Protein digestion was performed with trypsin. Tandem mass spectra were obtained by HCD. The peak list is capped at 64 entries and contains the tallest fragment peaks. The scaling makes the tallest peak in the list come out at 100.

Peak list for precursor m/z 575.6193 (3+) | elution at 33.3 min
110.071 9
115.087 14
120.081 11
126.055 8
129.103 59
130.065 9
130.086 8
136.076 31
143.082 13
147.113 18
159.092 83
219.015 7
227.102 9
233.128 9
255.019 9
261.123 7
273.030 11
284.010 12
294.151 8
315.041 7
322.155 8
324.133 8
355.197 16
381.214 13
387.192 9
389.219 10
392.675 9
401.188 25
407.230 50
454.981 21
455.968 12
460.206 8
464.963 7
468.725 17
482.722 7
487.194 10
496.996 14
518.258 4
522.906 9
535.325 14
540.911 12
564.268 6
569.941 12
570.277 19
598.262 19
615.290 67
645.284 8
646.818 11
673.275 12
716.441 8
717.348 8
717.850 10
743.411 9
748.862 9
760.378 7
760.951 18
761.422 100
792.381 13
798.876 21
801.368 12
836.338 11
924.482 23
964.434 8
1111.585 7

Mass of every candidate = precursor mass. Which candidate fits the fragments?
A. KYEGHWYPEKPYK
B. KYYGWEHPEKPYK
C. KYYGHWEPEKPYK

KYEGHWYPEKPYK, choice A.

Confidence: 0.99
Assignments: imm. H 110.071; y1-H2O 129.103; y1-NH3 130.086; imm. Y 136.076; y1 147.113; imm. W 159.092; internal PE 227.102; internal YP-CO 233.128; internal YP 261.123; internal EGH 324.133; internal PEK 355.197; y6^2+ 381.214; y3-H2O 389.219; b6-NH3^2+ 392.675; b6^2+ 401.188; y3 407.230; b7^2+ 482.722; internal YEGH 487.194; internal YPEK 518.258; y4 535.325; precursor-NH3^3+ 569.941; precursor-NH3^3+ 13C 570.277; b5-NH3 598.262; b5 615.290; y11^2+ 717.348; y11^2+ 13C 717.850; y6-H2O 743.411; y6 761.422; y12^2+ 798.876; b6 801.368; y7 924.482; b7 964.434